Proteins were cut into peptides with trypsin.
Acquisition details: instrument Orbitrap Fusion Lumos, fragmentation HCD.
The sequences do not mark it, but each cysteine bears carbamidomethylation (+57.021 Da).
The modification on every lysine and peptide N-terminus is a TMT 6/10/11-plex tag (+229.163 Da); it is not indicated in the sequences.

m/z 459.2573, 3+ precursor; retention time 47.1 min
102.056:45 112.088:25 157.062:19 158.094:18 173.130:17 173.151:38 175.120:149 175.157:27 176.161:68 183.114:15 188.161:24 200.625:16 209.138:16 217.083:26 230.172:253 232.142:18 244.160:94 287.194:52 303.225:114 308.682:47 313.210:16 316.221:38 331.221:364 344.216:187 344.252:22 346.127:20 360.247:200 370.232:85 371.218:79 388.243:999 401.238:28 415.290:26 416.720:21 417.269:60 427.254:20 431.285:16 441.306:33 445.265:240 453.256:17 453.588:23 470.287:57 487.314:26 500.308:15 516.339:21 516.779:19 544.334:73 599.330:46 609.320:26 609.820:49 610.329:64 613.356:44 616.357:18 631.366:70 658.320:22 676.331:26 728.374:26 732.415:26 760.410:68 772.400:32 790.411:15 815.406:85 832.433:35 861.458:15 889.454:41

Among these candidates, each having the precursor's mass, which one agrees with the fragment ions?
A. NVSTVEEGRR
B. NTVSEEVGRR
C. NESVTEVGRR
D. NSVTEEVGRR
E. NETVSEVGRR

Option B. How many b and y ions match? 6 for A, 16 for B, 11 for C, 12 for D and 11 for E.

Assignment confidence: 99%
Fragment assignments: 102.056 immonium E, 112.088 immonium R-NH3, 158.094 y1-NH3, 175.120 y1, 217.083 internal-SE, 230.172 tag ion, 244.160 y4^2, 308.682 y5^2, 313.210 y2-H2O, 316.221 a1, 331.221 y2, 344.216 b1, 346.127 internal-SEE, 370.232 y3-H2O, 371.218 y3-NH3, 388.243 y3, 416.720 y7^2, 417.269 a2, 427.254 b2-H2O, 445.265 b2, 453.256 precursor-H2O^3, 453.588 precursor-H2O^3+i, 470.287 y4-NH3, 487.314 y4, 516.339 a3, 516.779 y9^2, 544.334 b3, 599.330 y5-NH3, 613.356 b4-H2O, 616.357 y5, 631.366 b4, 728.374 y6-NH3, 732.415 a5, 760.410 b5, 815.406 y7-NH3, 832.433 y7, 861.458 a6, 889.454 b6